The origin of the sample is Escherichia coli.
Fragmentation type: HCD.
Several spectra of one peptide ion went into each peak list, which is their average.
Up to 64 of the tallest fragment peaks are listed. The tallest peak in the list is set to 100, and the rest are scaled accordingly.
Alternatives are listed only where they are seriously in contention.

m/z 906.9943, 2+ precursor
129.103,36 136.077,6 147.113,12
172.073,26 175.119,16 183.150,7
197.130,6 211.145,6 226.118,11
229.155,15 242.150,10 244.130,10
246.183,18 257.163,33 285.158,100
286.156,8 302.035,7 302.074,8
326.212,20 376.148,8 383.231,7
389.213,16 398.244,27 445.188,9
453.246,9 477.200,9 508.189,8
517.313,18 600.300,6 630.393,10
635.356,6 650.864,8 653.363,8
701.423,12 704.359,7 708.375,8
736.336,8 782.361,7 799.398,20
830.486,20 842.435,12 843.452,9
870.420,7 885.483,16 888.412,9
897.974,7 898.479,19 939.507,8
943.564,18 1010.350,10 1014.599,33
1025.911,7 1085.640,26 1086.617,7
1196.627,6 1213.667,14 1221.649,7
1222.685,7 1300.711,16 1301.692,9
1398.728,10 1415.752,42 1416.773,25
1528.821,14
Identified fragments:
y1 +K: 147.113
y3 +NQ: 389.213
y4 +K: 517.313
y5 +L: 630.393
y6 +A: 701.423
y7 +E: 830.486
y8 +I: 943.564
y9 +A: 1014.599
y10 +A: 1085.640
y11 +Q: 1213.667
y12 +S: 1300.711
y12^2: 650.864
y13 +D: 1415.752
y13^2: 708.375
y14 +I: 1528.821
b2 +[Carbamyl]-GA: 172.073
b3 +L: 285.158
b4 +I: 398.244
b6 +DS: 600.300
b8 +QA: 799.398
b9 +A: 870.420
y1-H2O: 129.103
y11-NH3: 1196.627
y13-NH3: 1398.728
b8-NH3: 782.361
b14-NH3^2: 704.359
a3: 257.163
a9: 842.435
parent-H2O^2: 897.974
parent-NH3^2: 898.479
b3 isotope: 286.156
a9 isotope: 843.452
y13 isotope: 1416.773
Hits: {"[Carbamyl]-GALIDSQAAIEALKNQK": "high"}
Modified residues: carbamylation on the N-terminus | Elemental formula: C77H133N23O27 | Calculated monoisotopic mass: 1811.9741 Da | Explained intensity: 68% | Protein: D-lactate dehydrogenase (ldhA, P52643) | Protein positions: 235-251 | Stretches of unproven order: G1-A2, N15-Q16